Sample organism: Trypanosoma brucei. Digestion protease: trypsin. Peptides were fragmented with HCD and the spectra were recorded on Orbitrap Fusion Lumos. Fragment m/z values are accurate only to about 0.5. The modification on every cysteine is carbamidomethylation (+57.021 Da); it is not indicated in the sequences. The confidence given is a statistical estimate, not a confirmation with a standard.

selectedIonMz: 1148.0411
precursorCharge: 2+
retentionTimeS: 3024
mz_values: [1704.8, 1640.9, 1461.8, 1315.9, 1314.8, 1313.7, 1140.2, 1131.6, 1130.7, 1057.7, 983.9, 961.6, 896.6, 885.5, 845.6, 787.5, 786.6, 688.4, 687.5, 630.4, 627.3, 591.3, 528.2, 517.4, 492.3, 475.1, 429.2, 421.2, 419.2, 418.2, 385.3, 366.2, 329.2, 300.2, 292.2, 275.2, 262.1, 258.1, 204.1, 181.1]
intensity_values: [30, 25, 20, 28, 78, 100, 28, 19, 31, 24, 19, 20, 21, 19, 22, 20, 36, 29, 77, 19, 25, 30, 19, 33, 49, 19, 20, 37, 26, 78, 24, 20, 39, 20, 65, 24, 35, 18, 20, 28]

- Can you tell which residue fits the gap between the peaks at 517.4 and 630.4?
  They sit 113.0 apart, and that matches leucine or isoleucine (L/I) (residue mass 113.1).

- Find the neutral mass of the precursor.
  Neutral mass = 2 × (m/z − 1.00728) = 2294.068 Da.

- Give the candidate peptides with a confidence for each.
  YQEAVEDM[Oxidation]PCGNVVGLVGVDK
Confidence: very high

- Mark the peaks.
  262.1  y2+
275.2  b2-NH3+
292.2  b2+
418.2  y4+
419.2  y4+ iso1
421.2  b3+
475.1  b4-NH3+
492.3  b4+
517.4  y5+
591.3  b5+
630.4  y6+
687.5  y7+
688.4  y7+ iso1
786.6  y8+
787.5  y8+ iso1
885.5  y9+
1057.7  y20-H2O++
1313.7  y13+
1314.8  y13+ iso1
1704.8  y16+

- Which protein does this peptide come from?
  Elongation factor 2 (Tb10.70.2650, Q38BE4), residues 442 to 462.

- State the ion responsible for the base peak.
  Ion: y13+. m/z: 1313.7. Corresponds to the last 13 residues (PCGNVVGLVGVDK), charge 1+.

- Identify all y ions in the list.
  y2, y4, y5, y6, y7, y8, y9, y13 and y16.

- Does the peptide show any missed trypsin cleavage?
  No, none.